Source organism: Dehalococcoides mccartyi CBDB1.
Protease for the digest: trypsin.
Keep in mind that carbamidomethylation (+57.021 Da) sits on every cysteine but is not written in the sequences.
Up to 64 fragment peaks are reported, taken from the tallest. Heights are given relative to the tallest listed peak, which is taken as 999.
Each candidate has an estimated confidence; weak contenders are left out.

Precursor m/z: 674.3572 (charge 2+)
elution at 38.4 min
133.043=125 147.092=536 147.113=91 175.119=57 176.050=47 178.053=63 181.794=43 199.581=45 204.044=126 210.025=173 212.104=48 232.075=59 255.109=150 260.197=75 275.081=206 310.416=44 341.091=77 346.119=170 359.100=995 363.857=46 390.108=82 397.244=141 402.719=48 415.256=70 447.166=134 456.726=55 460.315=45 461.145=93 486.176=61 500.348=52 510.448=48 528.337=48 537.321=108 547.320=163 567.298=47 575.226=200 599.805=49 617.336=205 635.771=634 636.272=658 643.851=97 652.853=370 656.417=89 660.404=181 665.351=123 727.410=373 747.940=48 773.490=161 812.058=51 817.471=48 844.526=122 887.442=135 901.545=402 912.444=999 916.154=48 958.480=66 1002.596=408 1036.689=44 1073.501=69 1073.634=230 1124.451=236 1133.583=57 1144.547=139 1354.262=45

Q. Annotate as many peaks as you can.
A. Imm-C(cam) 133.043 | y1 147.113 | b2 275.081 | b3 346.119 | b4 447.166 | b5-H2O 486.176 | y11²⁺ 537.321 | y5 547.320 | b6 575.226 | y12²⁺ 617.336 | y6 660.404 | parent-H2O²⁺ 665.351 | y7 773.490 | y8 844.526 | y9 901.545 | y10 1002.596 | b11 1073.501 | y11 1073.634

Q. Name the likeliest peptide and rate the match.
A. (+43.01)-ACATGAIISQGKK (0.90)

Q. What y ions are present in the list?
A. y1, y5, y6, y7, y8, y9, y10, y11 and y12.

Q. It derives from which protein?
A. [Fe] hydrogenase, HymB subunit (hymB, A0A916KM88), residues 583 to 595.

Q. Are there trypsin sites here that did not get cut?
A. 1 missed, following K12.

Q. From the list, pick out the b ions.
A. b2, b3, b4, b6 and b11.